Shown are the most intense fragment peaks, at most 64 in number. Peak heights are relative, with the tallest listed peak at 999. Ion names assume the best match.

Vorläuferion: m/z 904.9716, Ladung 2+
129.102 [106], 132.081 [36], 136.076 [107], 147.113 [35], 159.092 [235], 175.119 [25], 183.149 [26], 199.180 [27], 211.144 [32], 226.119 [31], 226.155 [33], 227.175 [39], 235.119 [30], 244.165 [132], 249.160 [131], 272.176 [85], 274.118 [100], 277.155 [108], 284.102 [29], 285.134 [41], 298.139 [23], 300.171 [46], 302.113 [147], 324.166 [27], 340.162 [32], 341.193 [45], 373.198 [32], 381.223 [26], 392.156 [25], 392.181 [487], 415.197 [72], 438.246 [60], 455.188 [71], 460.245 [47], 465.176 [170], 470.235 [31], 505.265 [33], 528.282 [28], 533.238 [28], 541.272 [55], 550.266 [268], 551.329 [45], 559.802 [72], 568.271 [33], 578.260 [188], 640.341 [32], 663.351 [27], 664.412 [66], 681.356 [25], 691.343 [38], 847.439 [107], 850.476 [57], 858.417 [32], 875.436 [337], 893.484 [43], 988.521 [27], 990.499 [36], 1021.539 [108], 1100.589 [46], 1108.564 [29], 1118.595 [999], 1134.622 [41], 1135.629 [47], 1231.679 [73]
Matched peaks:
y1+ 147.113
y2+ 244.165
y3+ 381.223
y4+ 438.246
y5+ 551.329
y6+ 664.412
y8+ 893.484
y9+ 1021.539
y10+ 1118.595
y10++ 559.802
y11+ 1231.679
b2+ 277.155
b3+ 392.181
b4+ 578.260
b5+ 691.343
y1-H2O+ 129.102
y2-H2O+ 226.155
y10-H2O+ 1100.589
a2+ 249.160
a4+ 550.266
a5+ 663.351
internal IP-CO 183.149
internal LL-CO 199.180
internal IP 211.144
internal PQ 226.119
internal LL 227.175
internal HP 235.119
internal WI-CO 272.176
internal DW-CO 274.118
internal WI 300.171
internal DW 302.113
internal PQN 340.162
internal DWI 415.197
internal PQND 455.188
internal YDW 465.176
internal PQNDL 568.271
internal PQNDLL 681.356
imm Y 136.076
imm W 159.092
Leading candidate: IYDWIPQNDLLGHPK
Probability: 99%
Modifications: none
Explained intensity: 78%
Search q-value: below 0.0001
Protein: UDP-glucuronosyltransferase (LOC127375696, A0A8P4KNR1)
Protein positions: 354-368
Organism: Dicentrarchus labrax
Neutral mass: 1807.929 Da
Order not fixed by the main ion series: I1-Y2, N8-D9

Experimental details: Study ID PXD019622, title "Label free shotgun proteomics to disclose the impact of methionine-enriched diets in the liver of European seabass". Sample origin: Dicentrarchus labrax. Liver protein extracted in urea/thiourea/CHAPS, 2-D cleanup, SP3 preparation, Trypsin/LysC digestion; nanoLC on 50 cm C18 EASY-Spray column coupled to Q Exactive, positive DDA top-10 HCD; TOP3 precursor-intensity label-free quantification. Recorded for this sample: material: liver; time: 85 days of feeding. The digestion used trypsin. Instrument used: Q Exactive.